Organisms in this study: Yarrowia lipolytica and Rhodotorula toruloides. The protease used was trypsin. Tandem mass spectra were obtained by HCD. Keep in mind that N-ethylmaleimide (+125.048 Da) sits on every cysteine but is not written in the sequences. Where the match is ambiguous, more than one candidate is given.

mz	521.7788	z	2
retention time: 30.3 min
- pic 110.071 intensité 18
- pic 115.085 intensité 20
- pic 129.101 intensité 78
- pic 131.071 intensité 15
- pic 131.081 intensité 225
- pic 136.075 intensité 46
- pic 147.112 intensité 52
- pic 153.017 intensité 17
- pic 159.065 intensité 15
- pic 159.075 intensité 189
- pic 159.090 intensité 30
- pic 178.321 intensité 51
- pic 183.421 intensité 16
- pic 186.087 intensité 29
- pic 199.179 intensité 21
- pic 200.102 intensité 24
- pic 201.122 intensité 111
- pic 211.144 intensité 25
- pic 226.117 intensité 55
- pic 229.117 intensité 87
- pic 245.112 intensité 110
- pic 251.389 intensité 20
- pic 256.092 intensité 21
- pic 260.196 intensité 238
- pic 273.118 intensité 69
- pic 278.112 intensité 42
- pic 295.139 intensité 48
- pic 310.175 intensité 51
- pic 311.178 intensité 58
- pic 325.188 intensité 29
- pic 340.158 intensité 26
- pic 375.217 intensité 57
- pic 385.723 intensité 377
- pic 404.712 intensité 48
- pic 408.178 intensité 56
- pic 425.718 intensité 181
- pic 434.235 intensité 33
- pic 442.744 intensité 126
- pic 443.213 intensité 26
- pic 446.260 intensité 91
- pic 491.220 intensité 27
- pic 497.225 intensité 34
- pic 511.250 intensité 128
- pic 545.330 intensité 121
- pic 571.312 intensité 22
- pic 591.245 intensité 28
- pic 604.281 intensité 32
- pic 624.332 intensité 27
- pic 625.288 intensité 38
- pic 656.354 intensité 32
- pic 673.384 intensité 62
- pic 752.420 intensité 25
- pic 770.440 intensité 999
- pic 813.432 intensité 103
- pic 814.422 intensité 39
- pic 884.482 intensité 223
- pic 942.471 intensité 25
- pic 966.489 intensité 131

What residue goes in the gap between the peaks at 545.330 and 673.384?
The gap is 128.054, which matches glutamine (Q), residue mass 128.059.

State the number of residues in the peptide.
Residue count: 10.

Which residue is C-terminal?
K (lysine).

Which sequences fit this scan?
- SANPQVADLK 99%

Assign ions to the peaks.
147.112 [y1], 260.196 [y2], 375.217 [y3], 446.260 [y4], 545.330 [y5], 673.384 [y6], 770.440 [y7], 385.723 [y7++], 884.482 [y8], 442.744 [y8++], 159.075 [b2], 273.118 [b3], 129.101 [y1-H2O], 656.354 [y6-NH3], 752.420 [y7-H2O], 434.235 [y8-NH3++], 256.092 [b3-NH3], 131.081 [a2], 186.087 [internal AN], 201.122 [internal DL-CO], 226.117 [internal PQ], 229.117 [internal DL], 325.188 [internal PQV], 340.158 [internal NPQ], 511.250 [internal PQVAD], 624.332 [internal PQVADL]

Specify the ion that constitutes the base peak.
The ion at m/z 770.440 is y7, corresponding to the last 7 residues (PQVADLK), charge 1+.

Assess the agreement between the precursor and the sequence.
Expected m/z 521.7800; deviation -2.3 ppm.

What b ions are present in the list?
b2 and b3.